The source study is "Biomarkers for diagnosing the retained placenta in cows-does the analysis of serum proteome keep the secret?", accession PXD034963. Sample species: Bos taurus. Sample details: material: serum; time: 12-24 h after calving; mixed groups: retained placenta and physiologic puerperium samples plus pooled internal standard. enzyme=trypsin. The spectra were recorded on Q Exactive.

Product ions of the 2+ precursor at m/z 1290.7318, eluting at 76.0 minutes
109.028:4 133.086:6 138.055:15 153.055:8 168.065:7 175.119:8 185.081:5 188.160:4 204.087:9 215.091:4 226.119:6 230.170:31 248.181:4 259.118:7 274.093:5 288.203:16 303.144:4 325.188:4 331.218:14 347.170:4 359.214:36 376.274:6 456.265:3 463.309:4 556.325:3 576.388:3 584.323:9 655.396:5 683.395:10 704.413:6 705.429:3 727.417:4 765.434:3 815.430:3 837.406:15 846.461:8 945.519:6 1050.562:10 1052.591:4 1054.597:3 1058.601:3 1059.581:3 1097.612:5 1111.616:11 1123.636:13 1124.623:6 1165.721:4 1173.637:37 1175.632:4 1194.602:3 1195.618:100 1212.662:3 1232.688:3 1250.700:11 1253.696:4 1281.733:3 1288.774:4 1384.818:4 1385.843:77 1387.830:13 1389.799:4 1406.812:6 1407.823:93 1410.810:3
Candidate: (tmt)-EPQVYVLDPPK(tmt)EELSK(tmt) with a sodium ion in place of a proton (+21.982 Da); the site is not settled (prob. 90%)
Fragment assignments:
b8: 1195.618
y8: 1385.843
b1: 359.214
cleaved tag: 230.170
a1: 331.218
y15++: 1111.616
b4: 683.395
b14-H2O++: 1050.562
b3: 584.323
b5: 846.461
b6: 945.519
internal PQ: 226.119
y1: 376.274
a4: 655.396
internal PQV: 325.188
y7: 1288.774
y2: 463.309
prec-H2O++: 1281.733
y3: 576.388
b14++: 1059.581
a3: 556.325
y4: 705.429
y14-NH3++: 1054.597
b7: 1058.601
b2: 456.265